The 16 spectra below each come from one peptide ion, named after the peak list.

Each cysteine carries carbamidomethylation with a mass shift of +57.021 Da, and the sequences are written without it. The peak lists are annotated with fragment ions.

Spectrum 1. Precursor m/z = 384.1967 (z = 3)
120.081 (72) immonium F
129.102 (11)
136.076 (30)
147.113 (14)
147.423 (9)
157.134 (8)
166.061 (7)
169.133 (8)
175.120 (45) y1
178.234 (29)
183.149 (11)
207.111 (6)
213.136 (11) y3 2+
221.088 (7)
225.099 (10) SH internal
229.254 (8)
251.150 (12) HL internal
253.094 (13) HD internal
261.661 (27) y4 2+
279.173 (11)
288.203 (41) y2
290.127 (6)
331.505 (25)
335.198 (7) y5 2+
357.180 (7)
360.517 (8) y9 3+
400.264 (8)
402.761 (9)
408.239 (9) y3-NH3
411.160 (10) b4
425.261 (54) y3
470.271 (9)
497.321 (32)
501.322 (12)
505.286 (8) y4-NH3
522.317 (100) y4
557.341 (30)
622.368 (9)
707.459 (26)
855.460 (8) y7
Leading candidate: ASHDAFPHLR
Confidence in the match: high
Precursor error: +0.3 ppm
Bond coverage: 8 of 9
Measured neutral mass: 1149.568 Da

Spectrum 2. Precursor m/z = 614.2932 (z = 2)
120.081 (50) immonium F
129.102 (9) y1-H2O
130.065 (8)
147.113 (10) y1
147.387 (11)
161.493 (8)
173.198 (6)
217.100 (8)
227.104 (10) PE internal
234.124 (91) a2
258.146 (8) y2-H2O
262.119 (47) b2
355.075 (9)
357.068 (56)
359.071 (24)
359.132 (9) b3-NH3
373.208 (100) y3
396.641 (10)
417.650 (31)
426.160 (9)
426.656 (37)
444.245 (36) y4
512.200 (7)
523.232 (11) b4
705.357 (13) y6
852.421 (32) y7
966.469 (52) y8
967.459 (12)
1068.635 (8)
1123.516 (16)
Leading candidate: NFNFNFAPEK
Confidence in the match: high
Precursor error: -0.1 ppm
Bond coverage: 6 of 9
Measured neutral mass: 1226.572 Da

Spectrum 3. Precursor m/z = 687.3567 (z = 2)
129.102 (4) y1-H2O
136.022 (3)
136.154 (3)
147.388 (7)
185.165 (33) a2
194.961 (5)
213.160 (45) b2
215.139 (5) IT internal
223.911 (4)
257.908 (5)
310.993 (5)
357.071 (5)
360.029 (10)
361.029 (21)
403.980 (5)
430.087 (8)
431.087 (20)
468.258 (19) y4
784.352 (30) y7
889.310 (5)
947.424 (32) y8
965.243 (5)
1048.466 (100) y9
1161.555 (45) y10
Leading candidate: VLITYSDNPHSK
Confidence in the match: fairly high
Precursor error: +0.1 ppm
Bond coverage: 5 of 11
Source protein: Probable ribosome production factor 1 (LOC113494628, A0A7E5VKM8)
Position in protein: 72-83
Measured neutral mass: 1372.699 Da

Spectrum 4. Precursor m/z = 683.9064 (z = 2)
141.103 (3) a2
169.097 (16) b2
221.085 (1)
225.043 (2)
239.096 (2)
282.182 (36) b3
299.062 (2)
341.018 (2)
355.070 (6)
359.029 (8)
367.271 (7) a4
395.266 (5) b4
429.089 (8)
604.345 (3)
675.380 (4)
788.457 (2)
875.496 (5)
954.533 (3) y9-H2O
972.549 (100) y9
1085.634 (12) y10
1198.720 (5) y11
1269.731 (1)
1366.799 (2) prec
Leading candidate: APILAGKDLNQVK
Confidence in the match: fairly high
Also possible: PALLPSLAGATSLR - very low
More than one sequence is compatible with the scan.
Precursor error: +0.2 ppm
Bond coverage: 3 of 12
Source protein: Uncharacterized protein LOC118281130 (LOC118281130, A0A9R0DJW8)
Position in protein: 88-100
Measured neutral mass: 1365.798 Da

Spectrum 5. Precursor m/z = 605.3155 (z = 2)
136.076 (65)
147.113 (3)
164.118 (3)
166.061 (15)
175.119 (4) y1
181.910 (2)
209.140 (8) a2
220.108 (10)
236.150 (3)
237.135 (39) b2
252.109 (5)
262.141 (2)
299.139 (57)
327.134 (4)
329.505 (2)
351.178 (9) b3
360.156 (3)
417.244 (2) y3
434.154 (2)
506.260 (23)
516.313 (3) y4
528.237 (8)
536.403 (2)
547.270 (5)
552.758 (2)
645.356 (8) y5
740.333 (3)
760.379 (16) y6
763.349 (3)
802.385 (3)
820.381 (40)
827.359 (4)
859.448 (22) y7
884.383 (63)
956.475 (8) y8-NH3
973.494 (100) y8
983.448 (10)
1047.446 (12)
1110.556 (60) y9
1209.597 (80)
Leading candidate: VHNVDEVLER
Confidence in the match: high
Precursor error: +1.2 ppm
Bond coverage: 8 of 9
Measured neutral mass: 1208.616 Da

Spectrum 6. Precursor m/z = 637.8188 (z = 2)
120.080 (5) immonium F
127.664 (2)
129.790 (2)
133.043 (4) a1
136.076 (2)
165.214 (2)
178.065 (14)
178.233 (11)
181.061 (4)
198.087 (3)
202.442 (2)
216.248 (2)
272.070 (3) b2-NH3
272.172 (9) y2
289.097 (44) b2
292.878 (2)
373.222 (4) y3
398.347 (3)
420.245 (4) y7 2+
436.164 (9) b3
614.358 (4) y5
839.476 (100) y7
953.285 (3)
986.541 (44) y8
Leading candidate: CQFPQQITPR
Confidence in the match: high
Precursor error: -0.5 ppm
Bond coverage: 5 of 9
Source protein: Motile sperm domain-containing protein 2-like (LOC113508904, A0A7E5X5J5)
Position in protein: 373-382
Measured neutral mass: 1273.623 Da

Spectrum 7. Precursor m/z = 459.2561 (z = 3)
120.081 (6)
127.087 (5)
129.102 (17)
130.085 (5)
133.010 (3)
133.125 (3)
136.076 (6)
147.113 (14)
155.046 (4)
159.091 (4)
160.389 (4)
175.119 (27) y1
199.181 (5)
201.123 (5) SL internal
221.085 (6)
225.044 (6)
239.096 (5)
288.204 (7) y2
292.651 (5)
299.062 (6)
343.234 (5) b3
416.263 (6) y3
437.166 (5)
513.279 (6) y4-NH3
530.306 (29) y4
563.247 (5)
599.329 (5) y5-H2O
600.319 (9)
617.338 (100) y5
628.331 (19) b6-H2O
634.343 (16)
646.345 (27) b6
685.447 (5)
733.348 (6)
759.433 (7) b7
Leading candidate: KLTDTSLSNQLR
Confidence in the match: high
Precursor error: -0.2 ppm
Bond coverage: 7 of 11
Source protein: nicotinamidase (LOC113501675, A0A7E5WDC1)
Position in protein: 262-273
Measured neutral mass: 1374.746 Da

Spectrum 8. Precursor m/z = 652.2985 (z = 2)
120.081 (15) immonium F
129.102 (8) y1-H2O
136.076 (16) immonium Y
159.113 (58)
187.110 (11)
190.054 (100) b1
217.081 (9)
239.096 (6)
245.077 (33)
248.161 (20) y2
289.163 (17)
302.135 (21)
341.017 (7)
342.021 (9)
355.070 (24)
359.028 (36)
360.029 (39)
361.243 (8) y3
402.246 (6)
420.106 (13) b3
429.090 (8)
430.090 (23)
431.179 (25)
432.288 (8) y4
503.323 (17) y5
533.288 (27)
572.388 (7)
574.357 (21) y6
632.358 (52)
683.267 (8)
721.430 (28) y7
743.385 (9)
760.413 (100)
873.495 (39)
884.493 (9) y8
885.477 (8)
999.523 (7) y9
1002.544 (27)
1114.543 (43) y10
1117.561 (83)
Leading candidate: (ac)-M(ox)DDYFAAAITK
Confidence in the match: high
Precursor error: +1.7 ppm
Bond coverage: 9 of 10
Source protein: Exopolyphosphatase PRUNE1 (LOC113491632, A0A7E5V895)
Position in protein: 1-11
Measured neutral mass: 1302.582 Da

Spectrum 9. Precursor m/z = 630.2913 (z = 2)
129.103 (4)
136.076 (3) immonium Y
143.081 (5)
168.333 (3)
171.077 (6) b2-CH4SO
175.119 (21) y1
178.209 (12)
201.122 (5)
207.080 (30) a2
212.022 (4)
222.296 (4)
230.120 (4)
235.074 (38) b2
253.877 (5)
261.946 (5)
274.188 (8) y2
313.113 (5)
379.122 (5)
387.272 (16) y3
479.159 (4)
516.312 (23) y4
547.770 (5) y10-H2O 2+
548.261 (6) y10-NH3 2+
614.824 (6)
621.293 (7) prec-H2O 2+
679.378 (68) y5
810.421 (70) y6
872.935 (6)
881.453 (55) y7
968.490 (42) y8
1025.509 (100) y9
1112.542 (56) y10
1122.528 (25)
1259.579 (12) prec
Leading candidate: M(ox)SGSAMYELVR
Confidence in the match: high
Precursor error: -0.4 ppm
Bond coverage: 10 of 10
Measured neutral mass: 1258.568 Da

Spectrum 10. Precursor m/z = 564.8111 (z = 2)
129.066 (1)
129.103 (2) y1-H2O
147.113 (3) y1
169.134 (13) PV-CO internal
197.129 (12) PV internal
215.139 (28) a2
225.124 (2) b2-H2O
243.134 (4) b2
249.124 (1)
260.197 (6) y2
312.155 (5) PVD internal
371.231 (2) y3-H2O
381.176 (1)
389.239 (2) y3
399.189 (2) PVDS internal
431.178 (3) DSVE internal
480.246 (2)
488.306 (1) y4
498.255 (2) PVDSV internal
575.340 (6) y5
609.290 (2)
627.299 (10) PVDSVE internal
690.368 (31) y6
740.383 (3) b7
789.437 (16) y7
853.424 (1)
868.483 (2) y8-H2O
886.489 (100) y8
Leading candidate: EIPVDSVEIK
Confidence in the match: high
Precursor error: +0.2 ppm
Bond coverage: 8 of 9
Measured neutral mass: 1127.608 Da

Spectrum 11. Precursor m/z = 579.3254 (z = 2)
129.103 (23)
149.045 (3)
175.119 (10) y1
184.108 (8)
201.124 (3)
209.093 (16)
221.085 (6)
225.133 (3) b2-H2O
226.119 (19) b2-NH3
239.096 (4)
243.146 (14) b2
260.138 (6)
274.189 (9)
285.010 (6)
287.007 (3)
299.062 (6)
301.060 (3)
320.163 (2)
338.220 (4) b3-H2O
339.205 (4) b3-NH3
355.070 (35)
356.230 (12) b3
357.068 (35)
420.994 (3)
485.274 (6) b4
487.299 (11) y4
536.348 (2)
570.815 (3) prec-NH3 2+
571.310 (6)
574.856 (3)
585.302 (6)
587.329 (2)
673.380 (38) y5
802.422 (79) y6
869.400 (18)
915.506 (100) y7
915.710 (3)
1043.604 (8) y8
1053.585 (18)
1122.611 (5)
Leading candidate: NKLEWAIQR
Confidence in the match: high
Precursor error: +0.8 ppm
Bond coverage: 6 of 8
Source protein: hydroxyacylglutathione hydrolase (LOC113494704, A0A7E5VKU9)
Position in protein: 266-274
Measured neutral mass: 1156.636 Da

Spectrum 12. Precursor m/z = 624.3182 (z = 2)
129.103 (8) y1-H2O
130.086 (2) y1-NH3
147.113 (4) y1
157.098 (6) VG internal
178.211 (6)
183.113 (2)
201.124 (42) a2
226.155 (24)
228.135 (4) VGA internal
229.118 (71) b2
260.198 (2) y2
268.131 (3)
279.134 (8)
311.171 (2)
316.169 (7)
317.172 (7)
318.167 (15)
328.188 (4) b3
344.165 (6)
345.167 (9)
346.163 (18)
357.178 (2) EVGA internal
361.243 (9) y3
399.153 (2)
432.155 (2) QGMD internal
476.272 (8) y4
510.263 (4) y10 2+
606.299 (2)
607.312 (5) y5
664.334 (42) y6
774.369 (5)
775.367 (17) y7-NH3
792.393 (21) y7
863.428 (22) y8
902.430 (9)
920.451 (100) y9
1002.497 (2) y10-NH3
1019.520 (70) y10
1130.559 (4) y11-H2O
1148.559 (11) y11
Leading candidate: VEVGAQGMDTLK
Confidence in the match: high
Precursor error: -0.7 ppm
Bond coverage: 11 of 11
Measured neutral mass: 1246.622 Da

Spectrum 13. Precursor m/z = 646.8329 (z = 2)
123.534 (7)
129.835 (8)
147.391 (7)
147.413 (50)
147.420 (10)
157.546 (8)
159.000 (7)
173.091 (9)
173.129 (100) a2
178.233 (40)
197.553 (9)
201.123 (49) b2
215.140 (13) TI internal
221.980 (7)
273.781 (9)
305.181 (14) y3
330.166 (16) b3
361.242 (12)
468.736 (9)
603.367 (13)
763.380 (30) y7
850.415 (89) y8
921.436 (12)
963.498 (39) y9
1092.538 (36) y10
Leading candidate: SLEISDETIASK
Confidence in the match: fairly high
Precursor error: +0.4 ppm
Bond coverage: 5 of 11
Source protein: Uncharacterized protein LOC113508376 isoform X1 (LOC113508376, A0A7E5X412)
Position in protein: 934-945
Measured neutral mass: 1291.651 Da

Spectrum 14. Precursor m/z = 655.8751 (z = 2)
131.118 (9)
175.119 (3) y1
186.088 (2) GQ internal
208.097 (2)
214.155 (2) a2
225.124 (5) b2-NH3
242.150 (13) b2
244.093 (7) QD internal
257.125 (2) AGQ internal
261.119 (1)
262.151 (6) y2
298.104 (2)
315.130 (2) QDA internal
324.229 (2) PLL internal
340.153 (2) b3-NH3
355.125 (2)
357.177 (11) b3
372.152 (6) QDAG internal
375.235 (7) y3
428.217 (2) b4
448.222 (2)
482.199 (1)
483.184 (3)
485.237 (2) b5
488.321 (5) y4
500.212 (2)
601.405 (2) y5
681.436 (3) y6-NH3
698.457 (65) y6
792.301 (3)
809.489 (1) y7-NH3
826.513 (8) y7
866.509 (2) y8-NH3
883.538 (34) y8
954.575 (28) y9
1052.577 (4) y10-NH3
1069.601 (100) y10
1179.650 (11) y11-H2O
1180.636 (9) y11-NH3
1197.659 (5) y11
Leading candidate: IQDAGQPLLISR
Confidence in the match: high
Precursor error: +0.2 ppm
Bond coverage: 11 of 11
Source protein: Piwi-like protein Siwi (LOC113497222, A0A7E5VWI4)
Position in protein: 395-406
Measured neutral mass: 1309.736 Da

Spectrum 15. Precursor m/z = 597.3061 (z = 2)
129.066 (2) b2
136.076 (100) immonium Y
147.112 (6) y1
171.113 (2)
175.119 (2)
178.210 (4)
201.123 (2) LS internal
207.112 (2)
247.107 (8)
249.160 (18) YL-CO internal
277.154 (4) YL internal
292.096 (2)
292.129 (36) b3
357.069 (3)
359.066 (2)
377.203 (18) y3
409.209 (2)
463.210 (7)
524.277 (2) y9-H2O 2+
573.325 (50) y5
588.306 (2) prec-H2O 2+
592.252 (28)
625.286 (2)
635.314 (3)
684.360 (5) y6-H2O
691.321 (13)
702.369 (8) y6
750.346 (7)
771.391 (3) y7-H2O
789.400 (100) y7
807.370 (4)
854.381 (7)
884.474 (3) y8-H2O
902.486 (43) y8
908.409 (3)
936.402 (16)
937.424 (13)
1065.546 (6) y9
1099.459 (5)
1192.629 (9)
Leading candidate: GAYLSEPVTEK
Confidence in the match: high
Precursor error: +0.1 ppm
Bond coverage: 7 of 10
Measured neutral mass: 1192.598 Da

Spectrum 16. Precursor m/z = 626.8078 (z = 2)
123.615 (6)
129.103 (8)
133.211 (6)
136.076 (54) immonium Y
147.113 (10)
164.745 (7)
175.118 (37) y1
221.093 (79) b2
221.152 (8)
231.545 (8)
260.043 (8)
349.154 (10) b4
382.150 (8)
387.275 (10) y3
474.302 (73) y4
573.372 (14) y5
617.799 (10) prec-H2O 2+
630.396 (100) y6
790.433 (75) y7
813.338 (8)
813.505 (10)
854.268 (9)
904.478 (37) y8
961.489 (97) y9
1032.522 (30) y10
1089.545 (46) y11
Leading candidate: YGAGNCGVSIVR
Confidence in the match: high
Precursor error: -1.6 ppm
Bond coverage: 10 of 11
Measured neutral mass: 1251.601 Da

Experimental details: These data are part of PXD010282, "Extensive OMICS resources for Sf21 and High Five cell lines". The study covers Spodoptera frugiperda and Trichoplusia ni. Protease used: trypsin. Peaks come from MaxQuant's processed lists, in which most multiply charged fragments are given as 1+.